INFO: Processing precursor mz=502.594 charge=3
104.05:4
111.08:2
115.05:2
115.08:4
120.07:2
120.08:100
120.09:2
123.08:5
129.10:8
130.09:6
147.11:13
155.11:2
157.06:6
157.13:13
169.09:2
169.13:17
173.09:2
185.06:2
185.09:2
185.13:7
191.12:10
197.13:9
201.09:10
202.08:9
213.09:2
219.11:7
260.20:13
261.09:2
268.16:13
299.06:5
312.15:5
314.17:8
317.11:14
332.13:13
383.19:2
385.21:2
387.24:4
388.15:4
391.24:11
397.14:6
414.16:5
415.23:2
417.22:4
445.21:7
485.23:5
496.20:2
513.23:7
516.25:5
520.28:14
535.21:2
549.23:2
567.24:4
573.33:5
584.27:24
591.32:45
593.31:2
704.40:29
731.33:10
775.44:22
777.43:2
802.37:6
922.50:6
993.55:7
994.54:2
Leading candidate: SNDPVAFALAEMLK
Confidence in the match: 0.99
Mods: none | Molecular formula: C67H108N16O21S | Explained intensity: 89% | Cleavages seen: 12 of 13 | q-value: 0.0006 | Protein match: Tropomodulin-1 (Tmod1, P49813) | Taxon: Mus musculus | Residues the ladder does not order: S1-N2
Fragment assignments: immonium M 104.05, immonium F 120.08, y1-H2O+ 129.10, y1-NH3+ 130.09, y1+ 147.11, AL-CO internal 157.13, PV-CO internal 169.13, AE-CO internal 173.09, b2-NH3+ 185.06, DP-CO internal 185.09, AL internal 185.13, AF-CO internal 191.12, PV internal 197.13, AE internal 201.09, b2+ 202.08, DP internal 213.09, AF internal 219.11, y2+ 260.20, EM internal 261.09, PVA internal 268.16, DPV internal 312.15, LAE internal 314.17, b3+ 317.11, AEM internal 332.13, DPVA internal 383.19, ALAE internal 385.21, y3+ 391.24, b4-NH3+ 397.14, b4+ 414.16, PVAF internal 415.23, LAEM internal 445.21, a5+ 485.23, b5-NH3+ 496.20, b5+ 513.23, y4+ 520.28, b6-NH3+ 567.24, b6+ 584.27, y5+ 591.32, y6+ 704.40, b7+ 731.33, y7+ 775.44, b8+ 802.37, y8+ 922.50, y9+ 993.55

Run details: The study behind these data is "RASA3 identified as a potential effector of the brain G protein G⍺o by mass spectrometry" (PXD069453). This one is from Mus musculus. The digesting enzyme was trypsin. The spectra come from Q Exactive Plus, and fragmentation was by HCD.